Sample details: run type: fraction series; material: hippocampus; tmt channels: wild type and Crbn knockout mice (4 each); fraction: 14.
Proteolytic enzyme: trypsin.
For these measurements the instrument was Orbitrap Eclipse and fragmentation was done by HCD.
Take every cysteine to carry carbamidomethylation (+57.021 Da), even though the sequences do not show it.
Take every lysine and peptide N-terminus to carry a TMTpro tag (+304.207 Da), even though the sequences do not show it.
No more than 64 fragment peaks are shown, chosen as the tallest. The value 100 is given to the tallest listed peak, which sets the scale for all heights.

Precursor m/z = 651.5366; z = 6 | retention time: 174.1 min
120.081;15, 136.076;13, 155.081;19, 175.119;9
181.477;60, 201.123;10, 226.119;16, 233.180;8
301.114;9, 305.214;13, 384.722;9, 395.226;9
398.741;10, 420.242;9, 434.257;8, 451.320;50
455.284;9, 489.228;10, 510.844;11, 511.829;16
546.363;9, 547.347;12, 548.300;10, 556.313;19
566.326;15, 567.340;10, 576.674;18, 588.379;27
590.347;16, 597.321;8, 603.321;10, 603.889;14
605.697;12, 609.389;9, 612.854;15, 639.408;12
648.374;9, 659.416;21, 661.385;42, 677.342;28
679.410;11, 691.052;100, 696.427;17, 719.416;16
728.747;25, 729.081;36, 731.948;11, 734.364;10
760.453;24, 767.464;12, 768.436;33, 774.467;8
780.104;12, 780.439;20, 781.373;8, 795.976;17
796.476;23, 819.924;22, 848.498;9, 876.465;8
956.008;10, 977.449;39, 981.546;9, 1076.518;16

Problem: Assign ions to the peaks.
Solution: internal PG (155.081); internal LS (201.123); internal PGA (226.119); cleaved tag (305.214); y4(2+) (398.741); y1 (451.320); y5(2+) (455.284); b4(2+) (511.829); b5(2+) (547.347); y7(2+) (556.313); b12(3+) (576.674); y2 (588.379); b6(2+) (603.889); y8(2+) (612.854); b7(2+) (639.408); y9(2+) (648.374); y3 (659.416); b15(3+) (691.052); b8(2+) (696.427); b16(3+) (728.747); b16(3+) M+1 (729.081); b9(2+) (731.948); b10(2+) (767.464); b18(3+) (780.104); b18(3+) M+1 (780.439); b11(2+) (795.976); y4 (796.476); y23(3+) (876.465)

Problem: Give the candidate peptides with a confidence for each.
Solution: KVADALANAAGHLDDLPGALSALSDLHAHK
P(correct): 0.99